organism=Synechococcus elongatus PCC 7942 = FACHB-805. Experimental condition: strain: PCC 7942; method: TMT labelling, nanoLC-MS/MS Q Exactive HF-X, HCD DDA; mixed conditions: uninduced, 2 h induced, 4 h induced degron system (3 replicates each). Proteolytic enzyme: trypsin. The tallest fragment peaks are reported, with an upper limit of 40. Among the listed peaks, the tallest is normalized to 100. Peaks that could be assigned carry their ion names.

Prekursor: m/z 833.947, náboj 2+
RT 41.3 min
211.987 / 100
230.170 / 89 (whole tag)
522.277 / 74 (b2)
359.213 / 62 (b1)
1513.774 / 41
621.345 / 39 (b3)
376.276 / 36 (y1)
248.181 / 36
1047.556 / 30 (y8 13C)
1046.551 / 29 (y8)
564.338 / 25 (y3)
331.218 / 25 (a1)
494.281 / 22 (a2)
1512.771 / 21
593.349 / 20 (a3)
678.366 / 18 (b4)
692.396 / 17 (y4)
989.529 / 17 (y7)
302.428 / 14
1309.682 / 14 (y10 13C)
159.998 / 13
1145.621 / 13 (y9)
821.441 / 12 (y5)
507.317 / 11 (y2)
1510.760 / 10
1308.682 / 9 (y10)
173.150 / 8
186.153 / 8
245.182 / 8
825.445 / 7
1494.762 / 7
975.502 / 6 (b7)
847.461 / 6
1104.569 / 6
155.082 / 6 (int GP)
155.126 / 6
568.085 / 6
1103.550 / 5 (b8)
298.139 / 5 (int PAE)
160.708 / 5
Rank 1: (+229.16)-EYVGPAEQGMK(+229.16)
Reliability: confident, 99%
Modified residues: a TMT 6/10/11-plex tag on the N-terminus and a TMT 6/10/11-plex tag on K11
Chemical formula: C68[13C]8H121N15[15N]2O22S
Bond coverage: 9 of 10
From protein: Elongation factor G (fusA, Q31PV4)
Protein positions: 536-546
Order not fixed by the main ion series: P5-A6